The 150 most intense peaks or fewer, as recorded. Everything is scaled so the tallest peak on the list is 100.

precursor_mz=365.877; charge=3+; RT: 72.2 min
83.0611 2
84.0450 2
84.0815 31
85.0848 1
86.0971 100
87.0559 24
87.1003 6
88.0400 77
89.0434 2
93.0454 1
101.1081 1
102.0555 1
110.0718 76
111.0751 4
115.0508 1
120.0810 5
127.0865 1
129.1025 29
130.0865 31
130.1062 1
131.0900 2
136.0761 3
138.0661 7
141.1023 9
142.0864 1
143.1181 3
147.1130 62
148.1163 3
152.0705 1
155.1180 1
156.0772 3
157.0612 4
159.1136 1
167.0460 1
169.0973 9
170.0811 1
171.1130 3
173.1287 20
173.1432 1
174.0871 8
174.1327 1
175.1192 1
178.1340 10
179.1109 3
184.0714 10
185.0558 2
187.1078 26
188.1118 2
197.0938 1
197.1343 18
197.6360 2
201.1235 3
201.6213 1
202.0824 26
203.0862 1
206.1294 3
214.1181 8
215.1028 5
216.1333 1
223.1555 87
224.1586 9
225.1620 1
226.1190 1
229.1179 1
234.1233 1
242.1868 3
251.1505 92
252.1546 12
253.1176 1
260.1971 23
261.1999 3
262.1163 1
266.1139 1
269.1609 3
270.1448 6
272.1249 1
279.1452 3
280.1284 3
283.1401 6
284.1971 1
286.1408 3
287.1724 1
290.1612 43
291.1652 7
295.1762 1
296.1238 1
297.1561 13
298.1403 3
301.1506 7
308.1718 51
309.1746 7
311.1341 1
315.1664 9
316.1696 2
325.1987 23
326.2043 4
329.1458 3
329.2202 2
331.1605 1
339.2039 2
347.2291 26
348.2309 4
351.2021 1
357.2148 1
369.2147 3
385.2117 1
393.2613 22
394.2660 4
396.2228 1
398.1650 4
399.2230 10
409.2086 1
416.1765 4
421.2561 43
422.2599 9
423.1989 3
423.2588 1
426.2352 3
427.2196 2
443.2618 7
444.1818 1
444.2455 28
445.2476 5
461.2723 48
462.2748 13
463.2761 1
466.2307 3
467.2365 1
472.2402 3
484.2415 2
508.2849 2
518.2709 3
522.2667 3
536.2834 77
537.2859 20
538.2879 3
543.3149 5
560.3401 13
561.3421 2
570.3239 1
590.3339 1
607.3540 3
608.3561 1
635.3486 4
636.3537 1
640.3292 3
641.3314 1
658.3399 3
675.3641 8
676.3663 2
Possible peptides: {"HIGIDVNSIK": "confident"}
Calculated mass: 1094.6084 Da
Cleavages seen: 8 of 9
Precursor neutral mass: 1094.609 Da
Residues the ladder does not order: H1-I2
Matched peaks: {"86.0971": "imm(L/I)", "251.1505": "b2", "223.1555": "a2", "536.2834": "b5", "88.0400": "imm(D)", "110.0718": "imm(H)", "147.1130": "y1", "308.1718": "b3", "461.2723": "y4", "290.1612": "b3-H2O", "421.2561": "b4", "84.0815": "imm(K-NH3)", "130.0865": "y1-NH3", "129.1025": "y1-H2O", "444.2455": "y4-NH3", "202.0824": "int(NS)", "347.2291": "y3", "187.1078": "int(DV-CO)", "87.0559": "imm(N)", "260.1971": "y2", "393.2613": "a4", "173.1287": "int(SI-CO)", "537.2859": "b5 13C", "297.1561": "int(NSI-H2O)", "462.2748": "y4 13C", "560.3401": "y5", "252.1546": "b2 13C", "184.0714": "int(NS-H2O)", "399.2230": "int(IGID)", "224.1586": "a2 13C", "315.1664": "int(NSI)", "422.2599": "b4 13C", "214.1181": "int(VN)", "174.0871": "int(NS-CO)", "675.3641": "y6", "291.1652": "b3-H2O 13C", "309.1746": "b3 13C", "443.2618": "y4-H2O", "301.1506": "int(VNS)", "283.1401": "int(VNS-H2O)", "87.1003": "imm(L/I) 13C", "445.2476": "y4-NH3 13C", "543.3149": "y5-NH3", "215.1028": "int(DV)", "348.2309": "y3 13C", "394.2660": "a4 13C", "635.3486": "b6", "111.0751": "imm(H) 13C", "416.1765": "int(DVNS)", "148.1163": "y1 13C", "607.3540": "a6", "658.3399": "y6-NH3", "242.1868": "y2-H2O", "171.1130": "int(IG)", "538.2879": "b5 13C2", "143.1181": "int(IG-CO)", "329.1458": "int(DVN)", "201.1235": "int(SI)", "518.2709": "b5-H2O", "261.1999": "y2 13C", "286.1408": "int(GID)", "316.1696": "int(NSI) 13C", "188.1118": "int(DV-CO) 13C", "676.3663": "y6 13C", "329.2202": "y3-H2O", "508.2849": "a5", "131.0900": "y1-NH3 13C", "89.0434": "imm(D) 13C", "561.3421": "y5 13C", "203.0862": "int(NS) 13C", "284.1971": "int(IGI)", "174.1327": "int(SI-CO) 13C", "101.1081": "imm(K)", "229.1179": "int(ID)", "463.2761": "y4 13C2", "385.2117": "int(GIDV)", "225.1620": "a2 13C2", "636.3537": "b6 13C", "130.1062": "y1-H2O 13C", "608.3561": "a6 13C", "85.0848": "imm(K-NH3) 13C"}

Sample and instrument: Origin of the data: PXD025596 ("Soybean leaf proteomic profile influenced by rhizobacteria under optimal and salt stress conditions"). In terms of species, the sample is from Glycine max. Leaf protein extracted with a plant total protein kit after methanol/acetone washes, tryptic digestion, shotgun LC-MS/MS on Orbitrap, Mascot search against soybean RefSeq. Recorded for this sample: material: leaf; setting: growth chamber, vermiculite; time: 28 days after planting. Proteins were subjected to digestion with trypsin. MS used: Q Exactive HF.